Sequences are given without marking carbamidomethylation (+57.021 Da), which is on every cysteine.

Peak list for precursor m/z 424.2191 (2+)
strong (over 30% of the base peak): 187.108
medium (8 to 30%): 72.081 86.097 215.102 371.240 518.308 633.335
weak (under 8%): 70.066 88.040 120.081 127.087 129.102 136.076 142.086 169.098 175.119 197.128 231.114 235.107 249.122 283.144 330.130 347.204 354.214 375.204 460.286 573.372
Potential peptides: {"DVDFPVR": "95%"}
Formula: C38H58N10O12
Theoretical neutral mass: 846.4236 Da
Share of listed intensity explained: 82%
Bond coverage: 4 of 6
Source protein: Obscurin (PSYICH_LOCUS8494, A0A9P0GFX6)
Protein's organism: Psylliodes chrysocephalus
Interpreted peaks:
70.066 → imm(P)
72.081 → imm(V)
88.040 → a1
120.081 → imm(F)
175.119 → y1
187.108 → a2
197.128 → int(PV)
215.102 → b2
330.130 → b3
354.214 → y3-NH3
371.240 → y3
518.308 → y4
633.335 → y5

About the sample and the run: This one is from Psylliodes chrysocephalus. Experimental condition: material: whole body, adult females (pool of 4). Cleaved with trypsin. Instrument and fragmentation method: Q Exactive, HCD.